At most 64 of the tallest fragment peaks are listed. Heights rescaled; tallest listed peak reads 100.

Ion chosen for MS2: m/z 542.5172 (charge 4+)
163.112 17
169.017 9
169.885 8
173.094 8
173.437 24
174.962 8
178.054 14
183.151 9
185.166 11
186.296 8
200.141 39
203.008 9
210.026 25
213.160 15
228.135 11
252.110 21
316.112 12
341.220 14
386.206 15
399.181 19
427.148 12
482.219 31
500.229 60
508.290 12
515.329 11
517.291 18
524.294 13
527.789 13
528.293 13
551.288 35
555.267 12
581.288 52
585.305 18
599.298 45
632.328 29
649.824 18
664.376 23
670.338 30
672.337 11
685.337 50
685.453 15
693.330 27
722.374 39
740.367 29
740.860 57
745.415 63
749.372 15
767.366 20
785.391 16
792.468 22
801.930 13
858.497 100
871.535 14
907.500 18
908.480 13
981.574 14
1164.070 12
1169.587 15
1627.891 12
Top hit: NHFTVAQAEDFDKLFQEK (confidence 0.99)
Formula: C98H143N25O31; Calculated monoisotopic mass: 2166.0382 Da; Cleavages seen: 13 of 17; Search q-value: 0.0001; Protein: Sulfotransferase 2A1 (SULT2A1, Q06520); Protein positions: 256-273; Order not fixed by the main ion series: N1-H2, F15-K18
Assignments:
  500.23 b4
  740.86 y12-17^2
  581.29 b5-18
  685.34 y11^2
  599.30 b5
  551.29 y4
  482.22 b4-18
  670.34 b6
  740.37 y12-18^2
  664.38 y5
  792.47 y6
  252.11 b2
  399.18 b3
  649.82 y10^2
  585.31 y9^2
  907.50 y7
  1169.59 y9
  386.21 y3-18
  749.37 y12^2
  528.29 y8^2+i
  527.79 y8^2

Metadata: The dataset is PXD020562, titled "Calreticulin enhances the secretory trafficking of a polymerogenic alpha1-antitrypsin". Source organism: Homo sapiens. The sample: strain: Huh7.5; material: hepatoma cells; treatment: transfected with eYFP-ATZ; extract: GFP-Trap pull-down of eYFP-ATZ. For digestion, trypsin was used. For these spectra the fragmentation method was HCD.